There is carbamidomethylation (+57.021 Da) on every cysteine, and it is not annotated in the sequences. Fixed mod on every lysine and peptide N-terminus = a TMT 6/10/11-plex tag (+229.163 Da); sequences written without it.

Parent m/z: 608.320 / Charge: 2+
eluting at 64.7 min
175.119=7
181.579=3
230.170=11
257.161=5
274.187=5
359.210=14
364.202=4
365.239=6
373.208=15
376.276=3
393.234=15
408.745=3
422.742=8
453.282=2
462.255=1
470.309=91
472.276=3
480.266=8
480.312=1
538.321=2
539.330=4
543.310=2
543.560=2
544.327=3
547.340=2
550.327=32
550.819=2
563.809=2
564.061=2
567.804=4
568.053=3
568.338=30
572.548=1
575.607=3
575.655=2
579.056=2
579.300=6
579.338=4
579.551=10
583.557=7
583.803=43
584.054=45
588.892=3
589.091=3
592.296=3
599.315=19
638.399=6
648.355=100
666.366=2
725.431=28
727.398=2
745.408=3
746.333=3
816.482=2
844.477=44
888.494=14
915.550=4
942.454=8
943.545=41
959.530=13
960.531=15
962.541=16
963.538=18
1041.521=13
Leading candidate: YSVS[Phospho]PVVR (confidence 99%)
PTMs: phosphorylation on S4
Share of listed intensity explained: 54%
Cleavages seen: 6 of 7
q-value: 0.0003
Source protein: Elongation factor 2 (PF3D7_1451100, Q8IKW5)
Position in protein: 473-480
Taxon: Plasmodium falciparum
Order not shown by the fragments: P5-V6
Fragment annotation: b4-H3PO4 = 648.355, y4 = 470.309, b6-H3PO4 = 844.477, b7-H3PO4 = 943.545, y7-H3PO4 = 725.431, parent-H2O++ = 599.315, b1 = 393.234, b7 = 1041.521, intact tag = 230.170, b2 = 480.266, b6 = 942.454, y1 = 175.119, a1 = 365.239, y6-H3PO4 = 638.399, y2 = 274.187, y2-NH3 = 257.161, y5-H3PO4 = 539.330, b3 = 579.338, b5-H3PO4 = 745.408, b4 = 746.333, y4-NH3 = 453.282, b2-H2O = 462.255

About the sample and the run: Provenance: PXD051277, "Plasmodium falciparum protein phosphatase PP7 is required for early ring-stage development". The origin of the sample is Plasmodium falciparum 3D7. Conditions of this sample: strain: 3D7 DiCre PP7-HA:loxP; material: schizonts (saponin-lysed parasite pellet); medium: RPMI 1640 with Albumax II in human erythrocytes; extract: SMOAC phosphopeptide enrichment, basic reversed-phase fractionation; tmt channels: vehicle (DMSO) vs rapamycin-induced PP7 disruption, 5 each; fraction: fraction 4. The proteins had been digested by trypsin. The instrument in this experiment was Orbitrap Eclipse; ions were fragmented by CID.